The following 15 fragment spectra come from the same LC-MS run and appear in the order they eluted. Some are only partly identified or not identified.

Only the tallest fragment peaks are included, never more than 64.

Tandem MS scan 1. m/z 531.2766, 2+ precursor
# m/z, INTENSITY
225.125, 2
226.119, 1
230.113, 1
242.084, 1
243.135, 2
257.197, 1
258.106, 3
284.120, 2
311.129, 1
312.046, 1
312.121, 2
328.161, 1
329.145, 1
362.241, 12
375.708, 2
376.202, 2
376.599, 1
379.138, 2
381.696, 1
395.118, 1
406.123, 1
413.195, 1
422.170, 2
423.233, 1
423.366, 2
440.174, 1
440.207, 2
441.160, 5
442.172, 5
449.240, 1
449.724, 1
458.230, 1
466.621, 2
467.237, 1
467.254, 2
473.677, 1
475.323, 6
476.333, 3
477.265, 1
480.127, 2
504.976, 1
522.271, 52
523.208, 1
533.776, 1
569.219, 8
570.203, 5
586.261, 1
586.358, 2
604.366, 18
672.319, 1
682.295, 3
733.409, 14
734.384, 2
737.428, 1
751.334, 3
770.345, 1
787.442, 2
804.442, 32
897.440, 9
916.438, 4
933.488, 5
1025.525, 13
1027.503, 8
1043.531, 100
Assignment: QQ(deam)AEEISKK (very high)
Theoretical neutral mass: 1060.5401 Da | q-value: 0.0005
Fragment ions: {"y3": 362.241, "y4": 475.323, "y5": 604.366, "y6": 733.409, "y7": 804.442, "y8": 933.488, "y8^2": 467.254, "b2": 258.106, "b3": 329.145, "b8^2": 458.230, "y2-18": 257.197, "y5-18": 586.358, "b3-18": 311.129, "b3-17": 312.121, "b4-18": 440.174, "b4-17": 441.160, "b5-18": 569.219, "b5-17": 570.203, "b6-18": 682.295, "b8-18": 897.440, "a2": 230.113, "p-18^2": 522.271, "internal EI-18": 225.125, "internal EI": 243.135}

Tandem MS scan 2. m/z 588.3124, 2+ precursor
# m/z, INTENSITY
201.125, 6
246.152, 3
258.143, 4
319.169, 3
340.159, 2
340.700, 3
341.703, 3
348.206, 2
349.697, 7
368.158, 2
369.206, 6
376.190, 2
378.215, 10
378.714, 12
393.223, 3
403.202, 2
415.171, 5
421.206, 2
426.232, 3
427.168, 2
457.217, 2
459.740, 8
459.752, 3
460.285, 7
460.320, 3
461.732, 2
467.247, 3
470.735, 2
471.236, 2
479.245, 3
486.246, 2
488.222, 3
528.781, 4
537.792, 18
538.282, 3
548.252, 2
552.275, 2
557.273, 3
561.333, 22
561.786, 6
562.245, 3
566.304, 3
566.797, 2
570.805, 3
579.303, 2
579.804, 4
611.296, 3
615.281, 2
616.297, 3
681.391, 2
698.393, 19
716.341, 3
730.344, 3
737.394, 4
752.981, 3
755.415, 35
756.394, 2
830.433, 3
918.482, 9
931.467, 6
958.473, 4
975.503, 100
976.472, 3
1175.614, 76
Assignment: TVGYGHTLTAR (very high)
Theoretical neutral mass: 1174.6095 Da | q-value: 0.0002
Fragment ions: {"y2": 246.152, "y4": 460.285, "y5": 561.333, "y6": 698.393, "y6^2": 349.697, "y7": 755.415, "y7^2": 378.215, "y8": 918.482, "y8^2": 459.740, "y9": 975.503, "y10^2": 537.792, "b2": 201.125, "b3": 258.143, "b4": 421.206, "b6": 615.281, "b7": 716.341, "y6-18^2": 340.700, "y7-18": 737.394, "y7-18^2": 369.206, "y9-17": 958.473, "y9-18^2": 479.245, "y10-18^2": 528.781, "b4-18": 403.202, "p-18^2": 579.303, "p-17^2": 579.804, "p": 1175.614, "internal GYGH": 415.171}

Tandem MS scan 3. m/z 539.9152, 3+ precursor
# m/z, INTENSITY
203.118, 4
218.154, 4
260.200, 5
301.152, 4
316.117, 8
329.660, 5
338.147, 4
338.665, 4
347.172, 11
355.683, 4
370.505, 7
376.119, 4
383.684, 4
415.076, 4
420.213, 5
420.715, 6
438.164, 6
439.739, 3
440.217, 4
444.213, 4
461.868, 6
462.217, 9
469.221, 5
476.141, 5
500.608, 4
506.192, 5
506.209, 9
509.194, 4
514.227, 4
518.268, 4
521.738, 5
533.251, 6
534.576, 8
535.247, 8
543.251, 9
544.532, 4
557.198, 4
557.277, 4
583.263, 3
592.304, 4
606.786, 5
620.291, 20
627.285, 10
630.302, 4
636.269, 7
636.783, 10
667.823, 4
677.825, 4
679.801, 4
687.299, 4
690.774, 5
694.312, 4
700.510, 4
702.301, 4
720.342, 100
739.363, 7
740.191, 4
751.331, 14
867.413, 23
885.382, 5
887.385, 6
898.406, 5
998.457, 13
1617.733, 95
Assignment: TLDRD(-h2o)HFMSADEAK (low); alternatively TLD(-h2o)RDHFMSADEAK (low); alternatively T(-h2o)LDRDHFMSADEAK (very low)
Same sequence; the site is what is uncertain.
Fragment ions for the first candidate: {"y2": 218.154, "y4": 462.217, "y5": 533.251, "y6": 620.291, "y7": 751.331, "y8": 898.406, "y12^2": 702.301, "b6": 720.342, "b7": 867.413, "b8": 998.457, "b9^2": 543.251, "b11^2": 636.269, "y4-18": 444.213, "p": 1617.733, "internal ADE": 316.117, "internal DRD(-h2o)H": 506.209}

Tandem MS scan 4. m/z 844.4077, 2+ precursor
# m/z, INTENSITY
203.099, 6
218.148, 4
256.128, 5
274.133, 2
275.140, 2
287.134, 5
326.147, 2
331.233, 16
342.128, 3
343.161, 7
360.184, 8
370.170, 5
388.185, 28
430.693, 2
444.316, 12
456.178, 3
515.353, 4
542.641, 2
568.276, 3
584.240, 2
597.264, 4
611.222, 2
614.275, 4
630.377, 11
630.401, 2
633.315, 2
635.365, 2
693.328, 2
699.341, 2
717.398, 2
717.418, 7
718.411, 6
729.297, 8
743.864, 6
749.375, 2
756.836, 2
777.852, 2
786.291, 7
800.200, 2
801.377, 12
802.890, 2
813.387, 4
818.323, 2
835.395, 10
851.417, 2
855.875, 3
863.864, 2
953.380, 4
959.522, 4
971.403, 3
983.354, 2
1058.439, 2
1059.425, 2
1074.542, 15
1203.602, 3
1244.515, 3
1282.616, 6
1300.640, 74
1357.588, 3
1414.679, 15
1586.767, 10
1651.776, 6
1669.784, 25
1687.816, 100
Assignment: TTANPEDNQSN(deam)AILAK (very high)
Theoretical neutral mass: 1686.8061 Da | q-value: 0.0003
Fragment ions: {"y2": 218.148, "y3": 331.233, "y4": 444.316, "y5": 515.353, "y6": 630.377, "y7": 717.418, "y9": 959.522, "y10": 1074.542, "y11": 1203.602, "y12": 1300.640, "y13": 1414.679, "y15": 1586.767, "b2": 203.099, "b4": 388.185, "b6": 614.275, "b7": 729.297, "b9": 971.403, "b10": 1058.439, "b12": 1244.515, "b13": 1357.588, "y12-18": 1282.616, "y13-17^2": 699.341, "b3-18": 256.128, "b4-18": 370.170, "b9-18": 953.380, "p-18^2": 835.395, "p": 1687.816, "internal TAN": 287.134, "internal PED": 342.128}

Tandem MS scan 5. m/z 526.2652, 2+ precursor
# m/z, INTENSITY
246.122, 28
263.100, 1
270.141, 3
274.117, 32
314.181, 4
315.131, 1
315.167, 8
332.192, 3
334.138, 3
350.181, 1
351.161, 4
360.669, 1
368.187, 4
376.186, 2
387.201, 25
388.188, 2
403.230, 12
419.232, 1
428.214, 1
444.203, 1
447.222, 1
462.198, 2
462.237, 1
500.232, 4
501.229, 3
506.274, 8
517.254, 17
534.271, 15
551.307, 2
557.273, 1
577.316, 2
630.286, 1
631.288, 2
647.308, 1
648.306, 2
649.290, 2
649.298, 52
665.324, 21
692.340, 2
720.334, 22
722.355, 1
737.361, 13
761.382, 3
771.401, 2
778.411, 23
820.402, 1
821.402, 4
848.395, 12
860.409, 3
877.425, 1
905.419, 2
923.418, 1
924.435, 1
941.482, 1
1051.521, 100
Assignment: unidentified

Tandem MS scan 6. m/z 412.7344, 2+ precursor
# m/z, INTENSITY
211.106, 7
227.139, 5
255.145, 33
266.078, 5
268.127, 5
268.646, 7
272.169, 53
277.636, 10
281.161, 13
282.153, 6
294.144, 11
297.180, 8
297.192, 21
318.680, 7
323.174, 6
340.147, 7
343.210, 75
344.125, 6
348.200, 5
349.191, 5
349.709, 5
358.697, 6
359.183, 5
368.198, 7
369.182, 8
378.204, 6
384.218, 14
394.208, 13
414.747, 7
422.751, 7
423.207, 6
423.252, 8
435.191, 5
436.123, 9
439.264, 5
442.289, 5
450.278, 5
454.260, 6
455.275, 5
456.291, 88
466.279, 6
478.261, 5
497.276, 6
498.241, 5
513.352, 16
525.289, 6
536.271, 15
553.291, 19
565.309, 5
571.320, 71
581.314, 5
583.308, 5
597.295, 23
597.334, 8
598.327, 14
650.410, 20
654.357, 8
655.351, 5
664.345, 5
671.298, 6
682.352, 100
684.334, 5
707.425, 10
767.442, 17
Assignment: GLT(-h2o)DLAPR (high)
Theoretical neutral mass: 823.4552 Da | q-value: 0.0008
Fragment ions: {"y2": 272.169, "y3": 343.210, "y4": 456.291, "y5": 571.320, "y6": 654.357, "y7": 767.442, "y7^2": 384.218, "b4": 369.182, "b6": 553.291, "y2-17": 255.145, "y4-17": 439.264, "y6-18^2": 318.680}

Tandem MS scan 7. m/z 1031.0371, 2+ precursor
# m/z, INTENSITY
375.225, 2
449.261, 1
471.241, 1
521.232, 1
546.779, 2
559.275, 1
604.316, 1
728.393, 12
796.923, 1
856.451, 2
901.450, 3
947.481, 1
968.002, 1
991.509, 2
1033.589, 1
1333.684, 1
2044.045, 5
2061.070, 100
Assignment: AGPSGVSAHNLTLQPGAQDLK (high)
Theoretical neutral mass: 2060.0651 Da | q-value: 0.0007
Fragment ions: {"y3": 375.225, "y7": 728.393, "y8": 856.451, "y15^2": 796.923, "b11": 991.509, "b12^2": 546.779, "b14": 1333.684, "b19^2": 901.450, "p": 2061.070}

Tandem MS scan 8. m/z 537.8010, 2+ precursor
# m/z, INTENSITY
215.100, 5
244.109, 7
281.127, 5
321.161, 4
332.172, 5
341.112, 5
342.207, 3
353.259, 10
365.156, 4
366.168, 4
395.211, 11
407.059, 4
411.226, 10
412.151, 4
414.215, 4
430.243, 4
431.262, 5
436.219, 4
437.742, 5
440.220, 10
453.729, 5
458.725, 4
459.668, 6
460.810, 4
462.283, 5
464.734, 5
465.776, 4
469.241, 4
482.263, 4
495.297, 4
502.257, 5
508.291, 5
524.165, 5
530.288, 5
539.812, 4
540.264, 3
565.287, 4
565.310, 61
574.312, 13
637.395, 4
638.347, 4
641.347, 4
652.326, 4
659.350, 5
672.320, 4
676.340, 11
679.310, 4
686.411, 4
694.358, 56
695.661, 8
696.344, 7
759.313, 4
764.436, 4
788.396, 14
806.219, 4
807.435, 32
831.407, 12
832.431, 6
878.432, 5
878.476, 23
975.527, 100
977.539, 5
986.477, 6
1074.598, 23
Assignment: VPALEGLGYR (very high)
Theoretical neutral mass: 1073.5869 Da | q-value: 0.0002
Fragment ions: {"y3": 395.211, "y4": 508.291, "y5": 565.310, "y6": 694.358, "y7": 807.435, "y8": 878.476, "y9": 975.527, "y2-17": 321.161, "y6-18": 676.340, "p": 1074.598, "internal PALE": 411.226}

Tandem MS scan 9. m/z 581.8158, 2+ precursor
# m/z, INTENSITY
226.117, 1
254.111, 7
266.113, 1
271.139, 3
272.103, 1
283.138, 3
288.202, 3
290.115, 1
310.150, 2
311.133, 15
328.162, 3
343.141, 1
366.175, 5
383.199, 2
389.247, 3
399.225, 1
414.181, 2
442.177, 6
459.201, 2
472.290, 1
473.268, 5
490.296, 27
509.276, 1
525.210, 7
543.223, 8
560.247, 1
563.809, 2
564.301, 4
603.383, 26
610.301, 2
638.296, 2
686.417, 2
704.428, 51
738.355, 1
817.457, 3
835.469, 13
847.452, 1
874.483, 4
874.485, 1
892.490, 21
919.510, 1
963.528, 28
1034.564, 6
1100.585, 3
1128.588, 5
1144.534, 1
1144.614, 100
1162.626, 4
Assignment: QAAGMTITTIR (very high)
Theoretical neutral mass: 1161.6176 Da | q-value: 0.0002
Fragment ions: {"y2": 288.202, "y3": 389.247, "y4": 490.296, "y5": 603.383, "y6": 704.428, "y7": 835.469, "y8": 892.490, "y9": 963.528, "y10": 1034.564, "b3": 271.139, "b4": 328.162, "b5": 459.201, "b6": 560.247, "y4-18": 472.290, "y4-17": 473.268, "y6-18": 686.417, "y7-18": 817.457, "y8-18": 874.483, "y10-17^2": 509.276, "b3-17": 254.111, "b4-18": 310.150, "b4-17": 311.133, "b5-17": 442.177, "b6-17": 543.223, "p": 1162.626, "internal GMT-18": 272.103, "internal GMT": 290.115}

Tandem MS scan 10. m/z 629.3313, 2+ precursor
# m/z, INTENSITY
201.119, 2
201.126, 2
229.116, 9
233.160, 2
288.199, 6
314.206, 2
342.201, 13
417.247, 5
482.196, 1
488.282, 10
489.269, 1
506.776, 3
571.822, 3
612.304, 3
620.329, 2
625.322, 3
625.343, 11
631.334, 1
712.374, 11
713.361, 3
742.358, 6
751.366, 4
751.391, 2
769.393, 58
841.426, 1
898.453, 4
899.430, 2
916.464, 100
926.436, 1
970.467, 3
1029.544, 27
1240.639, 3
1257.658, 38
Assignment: DLIFGSHAELR (very high)
Theoretical neutral mass: 1256.6513 Da | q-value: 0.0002
Fragment ions: {"y2": 288.199, "y3": 417.247, "y4": 488.282, "y5": 625.343, "y6": 712.374, "y7": 769.393, "y8": 916.464, "y9": 1029.544, "y10^2": 571.822, "b2": 229.116, "b3": 342.201, "b4": 489.269, "b8": 841.426, "b9": 970.467, "y7-18": 751.391, "y8-18": 898.453, "y8-17": 899.430, "a2": 201.126, "a3": 314.206, "p-18^2": 620.329, "p": 1257.658}

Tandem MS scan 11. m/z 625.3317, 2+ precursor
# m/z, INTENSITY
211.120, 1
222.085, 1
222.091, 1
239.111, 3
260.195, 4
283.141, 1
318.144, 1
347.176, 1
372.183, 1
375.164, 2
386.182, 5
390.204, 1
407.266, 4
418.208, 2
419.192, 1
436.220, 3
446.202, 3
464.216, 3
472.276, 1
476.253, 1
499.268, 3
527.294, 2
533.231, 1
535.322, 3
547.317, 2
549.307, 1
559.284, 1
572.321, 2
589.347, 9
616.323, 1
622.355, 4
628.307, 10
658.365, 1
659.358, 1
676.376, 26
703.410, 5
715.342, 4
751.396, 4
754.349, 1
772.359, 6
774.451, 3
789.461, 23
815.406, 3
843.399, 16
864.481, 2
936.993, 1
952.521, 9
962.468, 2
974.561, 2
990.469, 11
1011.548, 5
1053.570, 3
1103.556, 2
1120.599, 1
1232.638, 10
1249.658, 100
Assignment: none found

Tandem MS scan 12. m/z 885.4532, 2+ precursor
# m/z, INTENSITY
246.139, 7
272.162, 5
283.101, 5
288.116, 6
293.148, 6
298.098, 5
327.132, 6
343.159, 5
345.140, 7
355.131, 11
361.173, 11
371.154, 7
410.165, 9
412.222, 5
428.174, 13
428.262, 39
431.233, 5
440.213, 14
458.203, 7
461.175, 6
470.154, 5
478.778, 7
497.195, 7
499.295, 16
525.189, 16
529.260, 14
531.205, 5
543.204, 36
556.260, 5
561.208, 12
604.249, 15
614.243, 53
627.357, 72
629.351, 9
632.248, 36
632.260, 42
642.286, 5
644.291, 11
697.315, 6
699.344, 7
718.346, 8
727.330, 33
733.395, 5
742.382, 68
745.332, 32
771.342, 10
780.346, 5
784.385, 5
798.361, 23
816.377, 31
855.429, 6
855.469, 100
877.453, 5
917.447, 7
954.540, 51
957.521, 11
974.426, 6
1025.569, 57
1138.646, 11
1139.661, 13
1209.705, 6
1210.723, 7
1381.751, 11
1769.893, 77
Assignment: TGETGDAIAVLDQAGT(-h2o)LR (high)
Theoretical neutral mass: 1768.8955 Da | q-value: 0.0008
Fragment ions: {"y4": 428.262, "y5": 499.295, "y6": 627.357, "y7": 742.382, "y8": 855.469, "y9": 954.540, "y10": 1025.569, "y11": 1138.646, "y12": 1209.705, "y14": 1381.751, "b3": 288.116, "b6": 561.208, "b7": 632.248, "b8": 745.332, "b9": 816.377, "y15-17^2": 733.395, "b4-18": 371.154, "b5-18": 428.174, "b6-18": 543.204, "b7-18": 614.243, "b8-18": 727.330, "b9-18": 798.361, "p": 1769.893, "internal GETG": 345.140}

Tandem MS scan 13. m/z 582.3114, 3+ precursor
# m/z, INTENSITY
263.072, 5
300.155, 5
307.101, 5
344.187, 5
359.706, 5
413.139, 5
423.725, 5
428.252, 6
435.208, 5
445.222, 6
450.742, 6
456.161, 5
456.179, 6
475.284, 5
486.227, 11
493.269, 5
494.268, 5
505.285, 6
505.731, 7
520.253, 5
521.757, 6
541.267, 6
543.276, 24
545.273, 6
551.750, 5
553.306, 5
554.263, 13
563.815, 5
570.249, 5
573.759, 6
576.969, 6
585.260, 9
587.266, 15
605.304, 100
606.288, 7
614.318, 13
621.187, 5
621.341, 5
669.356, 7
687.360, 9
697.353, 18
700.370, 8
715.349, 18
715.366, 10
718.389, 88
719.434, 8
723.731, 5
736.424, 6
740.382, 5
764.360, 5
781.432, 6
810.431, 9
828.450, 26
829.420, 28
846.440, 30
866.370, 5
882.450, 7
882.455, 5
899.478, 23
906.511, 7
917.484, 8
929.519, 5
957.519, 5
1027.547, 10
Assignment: AKLDDATLAQLFT(-h2o)EAR (low); alternatively AKLDDATLAQLFTE(-h2o)AR (very low)
Same sequence; the site is what is uncertain.
Fragment ions for the first candidate: {"y5": 605.304, "y6": 718.389, "y7": 846.440, "y7^2": 423.725, "y8": 917.484, "b4": 428.252, "b5": 543.276, "b6": 614.318, "b7": 715.366, "b8": 828.450, "b9": 899.478, "b10": 1027.547, "y6-18": 700.370, "y7-17": 829.420, "b7-18": 697.353, "b8-18": 810.431, "b9-17": 882.455}

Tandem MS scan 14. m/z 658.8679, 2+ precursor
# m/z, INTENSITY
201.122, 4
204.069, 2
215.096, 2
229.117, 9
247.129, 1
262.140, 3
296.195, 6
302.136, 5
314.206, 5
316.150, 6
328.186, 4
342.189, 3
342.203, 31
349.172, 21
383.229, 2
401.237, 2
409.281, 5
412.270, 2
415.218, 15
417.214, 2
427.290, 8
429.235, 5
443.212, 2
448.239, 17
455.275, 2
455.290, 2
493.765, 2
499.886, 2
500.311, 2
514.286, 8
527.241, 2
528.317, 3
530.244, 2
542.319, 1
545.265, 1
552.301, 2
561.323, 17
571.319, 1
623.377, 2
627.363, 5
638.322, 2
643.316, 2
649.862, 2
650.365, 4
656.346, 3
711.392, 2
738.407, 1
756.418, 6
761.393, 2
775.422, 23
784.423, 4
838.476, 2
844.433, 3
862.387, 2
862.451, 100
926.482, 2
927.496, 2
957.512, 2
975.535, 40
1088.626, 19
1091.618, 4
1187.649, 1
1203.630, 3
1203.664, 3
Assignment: LDLLSDVLVSDK (very high)
Theoretical neutral mass: 1315.7235 Da | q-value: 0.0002
Fragment ions: {"y2": 262.140, "y3": 349.172, "y4": 448.239, "y5": 561.323, "y7": 775.422, "y8": 862.451, "y9": 975.535, "y10": 1088.626, "y11": 1203.630, "b2": 229.117, "b3": 342.203, "b4": 455.290, "b5": 542.319, "b7": 756.418, "y8-18": 844.433, "y9-18": 957.512, "b7-18": 738.407, "a2": 201.122, "a3": 314.206, "a4": 427.290, "p-18^2": 649.862, "p-17^2": 650.365, "internal SDV": 302.136, "internal LSD": 316.150, "internal DVL": 328.186, "internal LSDV": 415.218, "internal DLLS": 429.235}

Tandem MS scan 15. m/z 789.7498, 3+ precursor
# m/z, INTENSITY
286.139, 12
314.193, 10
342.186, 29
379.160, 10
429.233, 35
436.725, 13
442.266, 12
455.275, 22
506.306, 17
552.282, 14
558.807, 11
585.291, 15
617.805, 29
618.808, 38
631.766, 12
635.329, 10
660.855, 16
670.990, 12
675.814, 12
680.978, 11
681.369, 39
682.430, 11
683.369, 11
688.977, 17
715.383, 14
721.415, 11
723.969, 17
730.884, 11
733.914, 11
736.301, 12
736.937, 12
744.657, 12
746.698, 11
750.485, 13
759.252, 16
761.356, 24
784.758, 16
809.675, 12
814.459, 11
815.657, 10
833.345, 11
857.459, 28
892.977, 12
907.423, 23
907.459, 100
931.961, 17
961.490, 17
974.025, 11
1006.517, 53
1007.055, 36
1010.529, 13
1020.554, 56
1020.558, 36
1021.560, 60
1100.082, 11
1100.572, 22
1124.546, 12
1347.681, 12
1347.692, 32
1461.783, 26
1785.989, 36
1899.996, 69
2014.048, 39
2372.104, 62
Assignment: HPGAGLIQTMPMIIN(deam)GQTIFAR (moderate); alternatively HPGAGLIQTMPMIINGQ(deam)TIFAR (very low)
Same sequence; the site is what is uncertain.
Fragment ions for the first candidate: {"y4": 506.306, "y8": 907.459, "y9": 1020.554, "y12^2": 681.369, "b10": 1006.517, "b11^2": 552.282, "b12^2": 617.805, "b13": 1347.692, "b14^2": 730.884, "y10-17^2": 558.807, "b9-18": 857.459, "b9-18^2": 429.233, "internal IN(deam)G": 286.139, "internal PMI": 342.186, "y9 13C": 1021.560}

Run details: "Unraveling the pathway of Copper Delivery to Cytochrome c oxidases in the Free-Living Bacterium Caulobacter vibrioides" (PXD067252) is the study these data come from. Sample species: Caulobacter vibrioides NA1000. Sample details: strain: NA1000; material: whole cells. Protease used: trypsin. Source instrument: timsTOF Pro.